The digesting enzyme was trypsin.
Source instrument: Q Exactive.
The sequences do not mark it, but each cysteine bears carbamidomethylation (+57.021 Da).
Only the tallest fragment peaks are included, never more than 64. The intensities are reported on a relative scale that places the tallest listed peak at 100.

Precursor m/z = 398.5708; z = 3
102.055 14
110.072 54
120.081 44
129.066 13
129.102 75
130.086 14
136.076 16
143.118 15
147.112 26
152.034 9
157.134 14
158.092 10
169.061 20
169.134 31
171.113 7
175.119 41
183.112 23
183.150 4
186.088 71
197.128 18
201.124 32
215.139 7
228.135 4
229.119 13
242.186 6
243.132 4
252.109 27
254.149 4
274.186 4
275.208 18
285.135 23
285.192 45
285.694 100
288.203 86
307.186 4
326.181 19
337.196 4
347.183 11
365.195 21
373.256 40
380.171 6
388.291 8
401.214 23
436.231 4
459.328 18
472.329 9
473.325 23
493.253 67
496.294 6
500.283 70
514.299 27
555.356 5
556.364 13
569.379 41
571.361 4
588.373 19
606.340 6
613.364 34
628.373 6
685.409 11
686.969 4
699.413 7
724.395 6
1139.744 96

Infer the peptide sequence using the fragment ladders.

With m/z 398.5708 and charge 3+, the precursor has a neutral mass of 1192.691 Da.

Start at 19.018 (water plus a proton) and follow the y series from the C-terminus:
y1 147.112: +128.094 = K
y2 275.208: +128.096 = K
y3 388.291: +113.083 = L/I
y4 459.328: +71.037 = A
y5 588.373: +129.045 = E
Delta mass, final y ion to intact peptide (MH+): 605.32 = a gap, not read here

b series, read from the N-terminus, starting from a proton (1.007):
b2 252.109: +251.102 = a gap that could be H + N
b3 365.195: +113.086 = L/I
b4 436.231: +71.036 = A
b5 493.253: +57.022 = G
b6 606.340: +113.087 = L/I

These singly charged ions give only part of the sequence: {251.102}LAGLEALKK. Mass does not tell L from I, so L stands for either.

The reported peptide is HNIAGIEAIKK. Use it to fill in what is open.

- HN: calculated 251.102, observed 251.102
Calculated mass 1192.693 Da; observed 1192.691 Da.

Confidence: 0.99
Fragment assignments: 102.055 = imm. E, 110.072 = imm. H, 129.102 = y1-H2O, 130.086 = y1-NH3, 147.112 = y1, 252.109 = b2, 275.208 = y2, 337.196 = a3, 347.183 = b3-H2O, 365.195 = b3, 388.291 = y3, 436.231 = b4, 459.328 = y4, 493.253 = b5, 588.373 = y5, 606.340 = b6